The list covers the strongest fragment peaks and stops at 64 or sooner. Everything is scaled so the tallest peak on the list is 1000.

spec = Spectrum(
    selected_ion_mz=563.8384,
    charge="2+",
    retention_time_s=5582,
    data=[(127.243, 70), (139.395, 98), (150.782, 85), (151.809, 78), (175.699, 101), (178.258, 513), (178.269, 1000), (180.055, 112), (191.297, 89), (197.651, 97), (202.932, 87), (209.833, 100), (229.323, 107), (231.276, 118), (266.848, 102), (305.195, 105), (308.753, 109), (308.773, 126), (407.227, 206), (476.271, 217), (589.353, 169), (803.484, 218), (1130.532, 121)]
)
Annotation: 476.27 is y4, 589.35 is y5 +L, 803.48 is y7 +TL, 407.23 is b4-H2O
ID: [-17.0265]-QVITLLSELK
Confidence: 90%
Modifications: cyclisation to pyroglutamate on the N-terminus | Chemical formula: C52H91N11O16 | Theoretical neutral mass: 1125.6645 Da | Explained intensity: 20% | Cleavages seen: 3 of 9 | Protein match: Acetyl-CoA acyltransferase 1 (ACAA1, A0A096NFA1) | Neutral mass: 1125.662 Da | Order not fixed by the main ion series: Q1-I3, T4-L5, S7-K10

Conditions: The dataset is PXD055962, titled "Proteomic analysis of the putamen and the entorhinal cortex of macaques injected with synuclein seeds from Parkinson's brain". Experimental condition: organism: Papio (baboon). The sample was digested using trypsin. Setup: Orbitrap Fusion Lumos, HCD.